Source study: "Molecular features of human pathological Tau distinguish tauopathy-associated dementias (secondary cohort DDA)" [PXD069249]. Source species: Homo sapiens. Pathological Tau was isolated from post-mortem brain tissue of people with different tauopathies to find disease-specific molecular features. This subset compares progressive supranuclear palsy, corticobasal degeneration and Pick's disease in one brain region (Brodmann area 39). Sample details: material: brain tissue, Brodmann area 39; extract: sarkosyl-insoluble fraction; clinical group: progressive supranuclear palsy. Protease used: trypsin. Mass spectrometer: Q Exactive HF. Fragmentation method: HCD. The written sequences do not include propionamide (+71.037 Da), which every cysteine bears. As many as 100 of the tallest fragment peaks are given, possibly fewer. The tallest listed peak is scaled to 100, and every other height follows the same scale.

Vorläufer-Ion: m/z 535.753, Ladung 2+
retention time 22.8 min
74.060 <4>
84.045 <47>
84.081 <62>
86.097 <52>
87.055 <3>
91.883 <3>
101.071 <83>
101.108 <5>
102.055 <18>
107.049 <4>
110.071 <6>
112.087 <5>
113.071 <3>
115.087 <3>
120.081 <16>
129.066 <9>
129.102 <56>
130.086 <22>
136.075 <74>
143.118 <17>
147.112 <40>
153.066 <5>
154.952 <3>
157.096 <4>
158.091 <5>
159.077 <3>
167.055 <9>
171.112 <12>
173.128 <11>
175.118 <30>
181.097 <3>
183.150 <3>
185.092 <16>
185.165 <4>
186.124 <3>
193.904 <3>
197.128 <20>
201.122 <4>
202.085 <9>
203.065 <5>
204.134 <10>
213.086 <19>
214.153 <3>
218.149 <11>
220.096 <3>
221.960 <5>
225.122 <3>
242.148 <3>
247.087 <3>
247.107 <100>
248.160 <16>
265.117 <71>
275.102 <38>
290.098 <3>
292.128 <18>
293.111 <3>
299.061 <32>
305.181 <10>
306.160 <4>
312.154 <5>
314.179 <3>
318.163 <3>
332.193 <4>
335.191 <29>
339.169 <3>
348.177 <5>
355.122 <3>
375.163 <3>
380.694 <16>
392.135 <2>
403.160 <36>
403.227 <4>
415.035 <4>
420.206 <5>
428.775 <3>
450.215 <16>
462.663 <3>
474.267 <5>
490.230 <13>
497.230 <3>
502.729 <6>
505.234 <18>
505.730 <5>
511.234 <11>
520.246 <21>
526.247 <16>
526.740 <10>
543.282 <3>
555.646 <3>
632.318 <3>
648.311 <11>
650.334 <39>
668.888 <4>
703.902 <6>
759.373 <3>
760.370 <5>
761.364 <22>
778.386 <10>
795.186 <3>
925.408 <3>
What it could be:
1) EYQLSDSTK | confident, 99%
Molecular formula: C45H71N11O19; Bonds covered: 6 of 8; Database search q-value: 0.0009; Residues whose order the peaks leave open: E1-Y2, L4-S5
Annotated peaks:
- 147.112: y1
- 248.160: y2
- 335.191: y3
- 450.215: y4
- 650.334: y6
- 778.386: y7
- 293.111: b2
- 129.102: y1-H2O
- 130.086: y1-NH3
- 318.163: y3-NH3
- 632.318: y6-H2O
- 760.370: y7-H2O
- 761.364: y7-NH3
- 380.694: y7-H2O++
- 275.102: b2-H2O
- 403.160: b3-H2O
- 102.055: a1
- 265.117: a2
- 526.740: precursor-H2O++
- 290.098: int. SDS
- 74.060: T immonium
- 84.045: E-H2O immonium
- 84.081: K-NH3 immonium
- 86.097: L/I immonium
- 101.071: Q immonium
- 101.108: K immonium
- 136.075: Y immonium